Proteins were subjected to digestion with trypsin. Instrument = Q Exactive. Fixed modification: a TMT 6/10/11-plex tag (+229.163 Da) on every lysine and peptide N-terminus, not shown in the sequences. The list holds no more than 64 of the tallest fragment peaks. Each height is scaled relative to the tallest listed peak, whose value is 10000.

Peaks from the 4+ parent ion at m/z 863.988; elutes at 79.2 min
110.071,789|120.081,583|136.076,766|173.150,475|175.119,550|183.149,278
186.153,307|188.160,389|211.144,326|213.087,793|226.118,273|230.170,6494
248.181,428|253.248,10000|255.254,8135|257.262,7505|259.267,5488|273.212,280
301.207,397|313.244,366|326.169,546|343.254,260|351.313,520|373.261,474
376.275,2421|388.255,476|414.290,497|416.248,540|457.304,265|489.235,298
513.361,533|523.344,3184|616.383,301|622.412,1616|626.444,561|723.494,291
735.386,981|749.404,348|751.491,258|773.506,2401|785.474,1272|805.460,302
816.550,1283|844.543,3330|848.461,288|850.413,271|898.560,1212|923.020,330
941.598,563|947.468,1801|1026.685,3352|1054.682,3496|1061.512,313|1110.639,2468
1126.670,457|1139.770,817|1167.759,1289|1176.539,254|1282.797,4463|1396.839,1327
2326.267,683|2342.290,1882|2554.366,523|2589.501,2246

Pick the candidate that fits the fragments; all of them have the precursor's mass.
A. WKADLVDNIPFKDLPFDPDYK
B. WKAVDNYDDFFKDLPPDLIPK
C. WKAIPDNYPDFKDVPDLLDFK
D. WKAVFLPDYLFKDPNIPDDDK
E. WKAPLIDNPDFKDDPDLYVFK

E, WKAPLIDNPDFKDDPDLYVFK. Matches (b and y ions) = 5 for A, 4 for B, 6 for C, 4 for D and 15 for E.

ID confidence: 0.99
Annotated peaks:
imm F	120.081
imm Y	136.076
tag ion	230.170
internal-PDL	326.169
y1	376.275
a1	388.255
b1	416.248
internal-PDLY	489.235
y2	523.344
y3	622.412
internal-DFKD	735.386
b2	773.506
y4	785.474
a3	816.550
b3	844.543
y5	898.560
y11(2+)	923.020
b4	941.598
internal-PDFKDD	947.468
a5	1026.685
b5	1054.682
y7	1110.639
a6	1139.770
b6	1167.759
b7	1282.797
b8	1396.839
b14-NH3	2326.267